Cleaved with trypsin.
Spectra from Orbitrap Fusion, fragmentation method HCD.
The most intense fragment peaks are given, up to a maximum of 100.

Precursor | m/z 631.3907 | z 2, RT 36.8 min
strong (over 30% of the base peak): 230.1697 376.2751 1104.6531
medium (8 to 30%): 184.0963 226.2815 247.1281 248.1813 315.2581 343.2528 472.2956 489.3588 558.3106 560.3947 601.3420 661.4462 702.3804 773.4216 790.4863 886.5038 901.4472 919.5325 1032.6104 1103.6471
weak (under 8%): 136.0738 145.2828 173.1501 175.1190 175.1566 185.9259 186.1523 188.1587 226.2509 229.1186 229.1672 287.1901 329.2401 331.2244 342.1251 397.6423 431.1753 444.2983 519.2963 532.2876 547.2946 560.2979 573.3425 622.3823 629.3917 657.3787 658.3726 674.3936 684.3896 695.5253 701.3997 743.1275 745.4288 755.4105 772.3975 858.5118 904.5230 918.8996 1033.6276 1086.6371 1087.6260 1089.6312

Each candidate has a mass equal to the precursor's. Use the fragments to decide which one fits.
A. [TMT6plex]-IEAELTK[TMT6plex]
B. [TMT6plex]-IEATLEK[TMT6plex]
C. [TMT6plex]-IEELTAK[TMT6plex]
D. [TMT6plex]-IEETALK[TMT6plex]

D

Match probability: 0.99
Explained peaks:
ion	m/z
cleaved tag	230.1697
a1	315.2581
y4++	331.2244
b1	343.2528
y1	376.2751
internal-EETA	431.1753
a2	444.2983
b2	472.2956
y2	489.3588
y3	560.3947
a3	573.3425
b3	601.3420
precursor-H2O++	622.3823
y4	661.4462
a4	674.3936
b4	702.3804
a5	745.4288
b5-H2O	755.4105
b5	773.4216
y5	790.4863
a6	858.5118
b6	886.5038
y6	919.5325